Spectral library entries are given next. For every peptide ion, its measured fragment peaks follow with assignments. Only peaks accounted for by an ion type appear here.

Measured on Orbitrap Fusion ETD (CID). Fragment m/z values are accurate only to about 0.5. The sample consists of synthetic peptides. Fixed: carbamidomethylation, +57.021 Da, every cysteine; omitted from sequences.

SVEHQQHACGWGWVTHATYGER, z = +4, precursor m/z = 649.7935
417.30[37] = y7(2+),
459.36[33] = b8(2+),
467.83[28] = y8(2+),
524.19[23] = y4,
539.39[23] = b9(2+),
625.21[83] = y5,
626.38[23] = y5 isotope,
634.55[41] = b16(3+),
661.03[18] = b11(2+),
689.42[30] = b12(2+),
696.36[73] = y6,
697.32[29] = y6 isotope,
732.01[24] = y12(2+),
760.33[42] = y13(2+),
782.52[60] = b13(2+),
804.19[100] = y20(3+),
832.00[50] = b14(2+),
833.45[32] = y7,
840.62[56] = y14(2+),
882.59[39] = b15(2+),
934.46[32] = y8
Assignment confidence: firm

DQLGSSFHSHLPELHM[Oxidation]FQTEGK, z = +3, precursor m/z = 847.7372
666.62[43] = y11(2+),
718.42[20] = b13(2+) or b7-17,
766.72[47] = y20(3+),
835.58[41] = y14(2+),
977.53[17] = y16(2+),
1064.57[23] = y18(2+),
1093.08[100] = y19(2+),
1149.53[31] = y20(2+),
1169.63[23] = b20(2+),
1209.55[29] = b11,
1210.57[17] = b11 isotope,
1332.72[16] = y11
Assignment confidence: firm

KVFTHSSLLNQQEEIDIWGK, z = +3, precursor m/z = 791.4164
390.22[60] = y3,
391.22[18] = y3 isotope,
503.33[35] = y4,
507.56[48] = b9(2+),
564.35[21] = b10(2+),
613.34[19] = b5,
618.36[59] = y5,
628.37[37] = b11(2+),
680.54[32] = y11(2+),
692.58[96] = b12(2+),
731.44[44] = y6,
757.07[84] = b13(2+),
821.69[40] = b14(2+),
860.47[64] = y7,
861.47[45] = y7 isotope,
878.27[59] = b15(2+),
900.51[24] = b8,
935.75[69] = b16(2+),
989.52[100] = y8,
990.49[70] = y8 isotope,
999.74[22] = y17(2+),
1013.59[44] = b9,
1085.38[96] = b18(2+),
1100.49[31] = y9-17,
1101.54[20] = y9-17 isotope,
1113.87[28] = b19(2+) or y19-18(2+),
1117.54[45] = y9,
1118.55[36] = y9 isotope,
1122.91[49] = y19(2+),
1127.62[25] = b10
Assignment confidence: firm

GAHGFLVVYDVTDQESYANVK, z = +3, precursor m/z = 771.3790
360.15[20] = y3,
431.24[32] = y4,
530.46[21] = b10(2+),
577.70[9] = y10(2+),
580.01[32] = b11(2+),
594.34[27] = y5,
595.39[8] = y5 isotope,
621.53[10] = b12-18(2+),
627.52[11] = y11(2+),
630.53[28] = b12(2+),
681.43[51] = y6,
687.75[14] = b13(2+),
752.08[40] = b14(2+),
781.47[17] = b8,
810.39[35] = y7,
811.49[11] = y7 isotope,
816.58[53] = b15(2+),
860.04[33] = b16(2+),
921.47[11] = y8-17,
932.56[20] = b17-18(2+),
938.45[15] = y8,
941.63[55] = b17(2+),
944.52[8] = b9,
977.18[84] = b18(2+),
1034.21[68] = b19(2+),
1053.49[24] = y9,
1054.54[10] = y9 isotope,
1059.53[20] = b10,
1083.75[100] = b20(2+),
1137.48[8] = y10-17,
1154.47[34] = y10,
1155.57[18] = y10 isotope,
1158.57[12] = b11,
1159.54[8] = b11 isotope
Assignment confidence: firm

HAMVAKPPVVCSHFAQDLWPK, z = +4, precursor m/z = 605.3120
209.08[7] = b2,
244.20[7] = y2,
368.25[12] = b7(2+),
439.19[10] = b4,
510.24[18] = b5,
521.46[9] = b14(3+),
543.29[14] = y4,
544.27[7] = y4 isotope,
545.11[11] = b15(3+),
594.44[100] = y15(3+),
596.13[25] = b11(2+),
626.24[37] = b17(3+),
638.34[20] = b6,
726.01[12] = b19(3+),
737.63[29] = y19(3+),
786.51[9] = y6,
808.08[16] = b15-18(2+),
842.66[35] = y14(2+),
857.49[6] = y7,
891.15[33] = y15(2+),
995.26[7] = b18(2+)
Assignment confidence: firm

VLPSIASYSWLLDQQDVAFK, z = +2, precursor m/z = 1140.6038
365.19[9] = y3,
579.32[4] = y5,
707.39[5] = y6,
813.50[8] = b8-18,
831.44[7] = b8,
835.44[13] = y7,
836.42[4] = y7 isotope,
900.49[5] = b9-18,
918.44[6] = b9,
950.46[44] = y8,
951.47[21] = y8 isotope,
1034.85[100] = y18(2+),
1063.55[38] = y9,
1064.57[19] = y9 isotope,
1086.53[6] = b10-18,
1104.56[12] = b10,
1105.48[5] = b10 isotope,
1176.59[26] = y10,
1177.64[14] = y10 isotope,
1199.61[8] = b11-18,
1217.63[16] = b11,
1218.67[12] = b11 isotope,
1312.73[6] = b12-18,
1313.75[5] = b12-18 isotope,
1330.72[18] = b12,
1331.71[13] = b12 isotope,
1362.67[21] = y11,
1363.72[14] = y11 isotope,
1445.72[9] = b13,
1446.72[7] = b13 isotope,
1449.76[29] = y12,
1450.77[25] = y12 isotope,
1573.78[5] = b14,
1612.74[8] = y13,
1613.78[9] = y13 isotope,
1699.74[10] = y14,
1700.80[12] = y14 isotope,
1701.89[7] = b15,
1702.84[5] = b15 isotope,
1770.93[7] = y15,
1771.87[8] = y15 isotope,
1986.92[5] = b18,
1987.85[7] = b18 isotope
Assignment confidence: firm